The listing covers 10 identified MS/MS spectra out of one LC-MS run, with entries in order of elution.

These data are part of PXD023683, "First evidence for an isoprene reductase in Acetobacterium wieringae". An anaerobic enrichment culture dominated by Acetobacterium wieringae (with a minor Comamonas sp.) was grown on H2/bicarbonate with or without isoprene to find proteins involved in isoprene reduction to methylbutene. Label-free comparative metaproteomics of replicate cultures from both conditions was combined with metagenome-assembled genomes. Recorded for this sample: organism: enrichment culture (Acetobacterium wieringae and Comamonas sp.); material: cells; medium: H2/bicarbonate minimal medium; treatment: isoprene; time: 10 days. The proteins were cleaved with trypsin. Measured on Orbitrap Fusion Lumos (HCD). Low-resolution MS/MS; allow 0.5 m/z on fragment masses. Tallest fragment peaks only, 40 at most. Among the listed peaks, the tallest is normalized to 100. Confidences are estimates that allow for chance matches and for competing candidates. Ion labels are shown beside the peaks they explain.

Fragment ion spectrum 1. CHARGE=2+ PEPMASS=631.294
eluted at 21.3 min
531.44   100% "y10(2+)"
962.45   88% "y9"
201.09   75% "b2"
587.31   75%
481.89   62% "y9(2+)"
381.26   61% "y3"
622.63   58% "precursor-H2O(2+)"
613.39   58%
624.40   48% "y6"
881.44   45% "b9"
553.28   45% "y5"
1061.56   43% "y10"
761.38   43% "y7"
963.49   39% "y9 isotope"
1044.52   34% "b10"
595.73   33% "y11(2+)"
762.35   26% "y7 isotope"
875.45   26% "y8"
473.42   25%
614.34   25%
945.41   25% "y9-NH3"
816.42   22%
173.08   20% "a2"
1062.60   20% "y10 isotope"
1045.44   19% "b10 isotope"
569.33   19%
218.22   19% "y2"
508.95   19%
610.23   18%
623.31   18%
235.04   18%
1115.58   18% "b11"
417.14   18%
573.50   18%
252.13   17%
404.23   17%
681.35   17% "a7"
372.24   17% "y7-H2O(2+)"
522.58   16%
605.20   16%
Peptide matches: {"AEVSNHAGDYAK": "99%"}
Modified residues: none | Intensity explained: 71% | Observed mass: 1260.573 Da

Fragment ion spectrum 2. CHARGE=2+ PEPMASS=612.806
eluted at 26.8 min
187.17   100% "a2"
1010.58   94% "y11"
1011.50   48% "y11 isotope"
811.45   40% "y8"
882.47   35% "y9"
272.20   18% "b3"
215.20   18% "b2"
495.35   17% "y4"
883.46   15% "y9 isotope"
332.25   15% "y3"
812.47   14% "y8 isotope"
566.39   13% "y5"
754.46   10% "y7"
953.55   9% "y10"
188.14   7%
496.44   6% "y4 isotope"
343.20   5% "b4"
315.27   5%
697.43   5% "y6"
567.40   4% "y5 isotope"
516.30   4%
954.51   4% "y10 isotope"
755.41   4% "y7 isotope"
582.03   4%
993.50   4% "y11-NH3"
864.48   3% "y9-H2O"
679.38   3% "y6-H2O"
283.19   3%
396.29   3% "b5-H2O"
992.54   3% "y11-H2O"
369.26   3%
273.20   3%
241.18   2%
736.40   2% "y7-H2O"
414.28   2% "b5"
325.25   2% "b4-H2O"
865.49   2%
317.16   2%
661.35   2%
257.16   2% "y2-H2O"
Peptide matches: {"TIGAAGGMAYGQK": "99%"}
Modified residues: none | Intensity explained: 93% | Observed mass: 1223.597 Da

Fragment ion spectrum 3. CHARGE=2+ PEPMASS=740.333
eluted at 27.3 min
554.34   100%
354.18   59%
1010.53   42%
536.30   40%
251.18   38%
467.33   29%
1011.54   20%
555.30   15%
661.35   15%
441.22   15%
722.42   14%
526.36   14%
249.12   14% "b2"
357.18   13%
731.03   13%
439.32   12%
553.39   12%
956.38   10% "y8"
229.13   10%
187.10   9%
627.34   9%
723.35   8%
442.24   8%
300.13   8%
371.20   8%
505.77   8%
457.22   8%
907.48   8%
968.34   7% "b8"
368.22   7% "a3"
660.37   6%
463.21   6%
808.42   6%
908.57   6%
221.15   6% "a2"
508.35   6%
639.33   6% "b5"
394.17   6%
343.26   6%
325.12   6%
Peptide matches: {"(pyro)-QHFKDEEAYMAK": "90%"}
Modified residues: cyclisation to pyroglutamate on the N-terminus | Intensity explained: 8% | Observed mass: 1478.651 Da

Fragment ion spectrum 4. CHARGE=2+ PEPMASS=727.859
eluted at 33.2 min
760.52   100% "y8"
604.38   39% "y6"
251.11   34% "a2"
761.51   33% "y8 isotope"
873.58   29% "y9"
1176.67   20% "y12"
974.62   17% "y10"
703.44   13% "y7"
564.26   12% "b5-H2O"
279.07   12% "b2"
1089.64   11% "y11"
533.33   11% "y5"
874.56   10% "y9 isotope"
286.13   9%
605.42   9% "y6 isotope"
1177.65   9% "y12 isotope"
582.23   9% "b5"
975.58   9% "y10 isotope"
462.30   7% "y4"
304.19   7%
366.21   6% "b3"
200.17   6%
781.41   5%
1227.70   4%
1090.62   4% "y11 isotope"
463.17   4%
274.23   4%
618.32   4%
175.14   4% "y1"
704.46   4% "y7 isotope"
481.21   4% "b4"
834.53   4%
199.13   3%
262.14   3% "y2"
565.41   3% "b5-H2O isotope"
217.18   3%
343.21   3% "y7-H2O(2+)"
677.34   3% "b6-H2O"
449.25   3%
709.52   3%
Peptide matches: {"DYSDTIGVAASISR": "99%"}
Modified residues: none | Intensity explained: 87% | Observed mass: 1453.703 Da

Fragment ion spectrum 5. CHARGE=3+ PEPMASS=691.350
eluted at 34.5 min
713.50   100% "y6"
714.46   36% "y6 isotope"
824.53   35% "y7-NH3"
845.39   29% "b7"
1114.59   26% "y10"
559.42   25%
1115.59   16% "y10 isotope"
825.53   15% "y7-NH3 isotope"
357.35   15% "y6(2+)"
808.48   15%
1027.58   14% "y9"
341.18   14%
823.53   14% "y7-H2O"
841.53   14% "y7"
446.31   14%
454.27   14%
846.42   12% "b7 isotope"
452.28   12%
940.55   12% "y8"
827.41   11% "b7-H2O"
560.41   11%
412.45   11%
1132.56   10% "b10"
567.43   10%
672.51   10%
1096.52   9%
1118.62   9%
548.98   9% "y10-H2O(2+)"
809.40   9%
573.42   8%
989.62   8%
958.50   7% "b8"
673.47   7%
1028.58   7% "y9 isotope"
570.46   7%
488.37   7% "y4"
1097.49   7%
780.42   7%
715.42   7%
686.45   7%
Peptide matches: {"EKIEDDDLSSVQPQDLLK": "90%"}
Modified residues: none | Intensity explained: 64% | Observed mass: 2071.028 Da

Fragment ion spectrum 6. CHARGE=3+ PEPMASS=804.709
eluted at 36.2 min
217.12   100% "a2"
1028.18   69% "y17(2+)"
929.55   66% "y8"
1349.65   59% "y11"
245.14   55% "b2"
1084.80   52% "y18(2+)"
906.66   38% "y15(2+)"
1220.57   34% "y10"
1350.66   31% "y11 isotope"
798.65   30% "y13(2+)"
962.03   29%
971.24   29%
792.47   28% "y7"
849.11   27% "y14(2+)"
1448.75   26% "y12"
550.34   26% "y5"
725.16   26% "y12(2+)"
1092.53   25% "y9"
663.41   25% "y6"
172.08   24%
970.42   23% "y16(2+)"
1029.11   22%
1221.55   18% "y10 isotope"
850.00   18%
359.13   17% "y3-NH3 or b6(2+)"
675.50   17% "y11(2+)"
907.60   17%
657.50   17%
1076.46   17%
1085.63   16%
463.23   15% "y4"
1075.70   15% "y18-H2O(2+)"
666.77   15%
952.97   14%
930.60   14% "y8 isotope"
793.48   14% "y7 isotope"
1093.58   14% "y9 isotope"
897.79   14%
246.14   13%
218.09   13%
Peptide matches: {"MIIDQDTFVEQYHELSSSNR": "99%"}
Modified residues: none | Intensity explained: 77% | Observed mass: 2411.105 Da

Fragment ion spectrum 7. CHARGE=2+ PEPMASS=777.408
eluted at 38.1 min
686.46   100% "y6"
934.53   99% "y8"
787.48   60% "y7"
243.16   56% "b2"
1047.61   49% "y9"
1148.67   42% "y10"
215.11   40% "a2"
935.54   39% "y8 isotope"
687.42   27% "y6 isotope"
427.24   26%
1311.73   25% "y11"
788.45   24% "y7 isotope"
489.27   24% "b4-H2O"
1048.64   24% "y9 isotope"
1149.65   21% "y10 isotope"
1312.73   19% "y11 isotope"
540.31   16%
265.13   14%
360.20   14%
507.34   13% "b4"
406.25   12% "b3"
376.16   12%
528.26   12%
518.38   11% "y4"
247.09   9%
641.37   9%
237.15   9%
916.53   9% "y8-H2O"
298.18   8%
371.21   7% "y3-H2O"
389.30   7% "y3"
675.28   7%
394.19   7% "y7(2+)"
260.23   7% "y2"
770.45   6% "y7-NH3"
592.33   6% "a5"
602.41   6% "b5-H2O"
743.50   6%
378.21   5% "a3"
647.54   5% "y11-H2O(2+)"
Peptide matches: {"LEYTLFTPAEEIK": "99%"}
Modified residues: none | Intensity explained: 84% | Observed mass: 1552.801 Da

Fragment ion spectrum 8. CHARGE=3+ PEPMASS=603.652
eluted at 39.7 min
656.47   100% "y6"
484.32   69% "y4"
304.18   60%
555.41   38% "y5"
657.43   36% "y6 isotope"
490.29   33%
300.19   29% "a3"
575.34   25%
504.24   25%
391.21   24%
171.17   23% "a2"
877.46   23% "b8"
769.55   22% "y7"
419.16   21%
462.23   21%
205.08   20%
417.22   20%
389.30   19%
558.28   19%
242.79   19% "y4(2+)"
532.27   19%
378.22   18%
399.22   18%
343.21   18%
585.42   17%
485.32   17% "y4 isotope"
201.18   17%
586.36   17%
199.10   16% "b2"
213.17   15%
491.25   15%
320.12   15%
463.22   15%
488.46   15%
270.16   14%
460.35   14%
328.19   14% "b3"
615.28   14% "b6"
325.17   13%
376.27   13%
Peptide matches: {"VVESEAFDYLTAPIVR": "99%"}
Modified residues: none | Intensity explained: 44% | Observed mass: 1807.934 Da

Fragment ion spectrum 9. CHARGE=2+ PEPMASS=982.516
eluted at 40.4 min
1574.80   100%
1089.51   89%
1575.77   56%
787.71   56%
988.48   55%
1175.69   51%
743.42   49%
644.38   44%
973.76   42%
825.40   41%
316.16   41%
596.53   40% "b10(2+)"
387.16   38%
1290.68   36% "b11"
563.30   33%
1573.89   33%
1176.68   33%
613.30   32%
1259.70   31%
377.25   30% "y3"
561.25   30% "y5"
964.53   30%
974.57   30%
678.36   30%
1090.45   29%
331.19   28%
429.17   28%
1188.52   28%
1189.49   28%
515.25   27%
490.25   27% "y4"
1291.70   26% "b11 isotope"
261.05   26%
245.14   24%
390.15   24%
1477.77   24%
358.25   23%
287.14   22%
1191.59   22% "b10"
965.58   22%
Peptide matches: {"KLEEQSFEEAVLALTEK": "90%"}
Modified residues: none | Intensity explained: 14% | Observed mass: 1963.017 Da

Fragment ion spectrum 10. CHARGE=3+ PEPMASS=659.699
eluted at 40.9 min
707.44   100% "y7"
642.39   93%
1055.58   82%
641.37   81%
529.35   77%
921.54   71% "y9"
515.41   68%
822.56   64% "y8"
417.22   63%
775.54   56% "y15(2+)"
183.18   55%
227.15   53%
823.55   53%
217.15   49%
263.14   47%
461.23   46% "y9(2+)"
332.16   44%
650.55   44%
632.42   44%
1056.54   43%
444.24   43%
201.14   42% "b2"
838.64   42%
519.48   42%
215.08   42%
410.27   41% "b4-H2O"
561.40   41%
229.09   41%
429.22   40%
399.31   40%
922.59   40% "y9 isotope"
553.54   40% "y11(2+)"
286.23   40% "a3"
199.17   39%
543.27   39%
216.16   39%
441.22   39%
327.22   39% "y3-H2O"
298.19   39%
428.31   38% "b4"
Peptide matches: {"EALNLVMTALVDPAHGVVK": "90%"}
Modified residues: none | Intensity explained: 30% | Observed mass: 1976.075 Da